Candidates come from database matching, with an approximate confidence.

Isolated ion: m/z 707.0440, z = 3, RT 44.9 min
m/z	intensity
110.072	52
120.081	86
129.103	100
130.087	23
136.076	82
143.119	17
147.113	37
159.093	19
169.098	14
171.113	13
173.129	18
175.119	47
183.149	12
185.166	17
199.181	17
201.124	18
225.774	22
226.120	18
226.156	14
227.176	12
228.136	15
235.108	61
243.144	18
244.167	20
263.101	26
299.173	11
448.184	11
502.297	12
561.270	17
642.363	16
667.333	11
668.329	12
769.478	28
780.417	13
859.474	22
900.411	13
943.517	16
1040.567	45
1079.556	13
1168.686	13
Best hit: DFGQLINKYPSSPAVQVQK (prob. 90%)
PTMs: none
Elemental formula: C96H151N25O29
Mass error: -0.4 ppm
Share of listed intensity explained: 64%
Bond coverage: 7 of 18
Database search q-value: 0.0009
Neutral mass: 2118.110 Da
Residues the ladder does not order: D1-F2, G3-Q4, I6-Y9, S11-V15, Q16-Q18
Peak labels: 147.11 [y1] | 502.30 [y4] | 943.52 [y9] | 1040.57 [y10] | 263.10 [b2] | 448.18 [b4] | 561.27 [b5] | 1079.56 [b9] | 129.10 [y1-18] | 130.09 [y1-17] | 243.14 [y4-17(2+)] | 667.33 [b12-17(2+)] | 235.11 [a2] | 143.12 [AV-28 internal] | 169.10 [PA internal] | 171.11 [AV internal] | 199.18 [LI-28 internal] | 227.18 [LI internal] | 228.14 [IN internal] | 299.17 [GQL internal] | 120.08 [Imm-F] | 136.08 [Imm-Y]

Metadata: The peptides result from digestion with trypsin. Peptides were fragmented with HCD.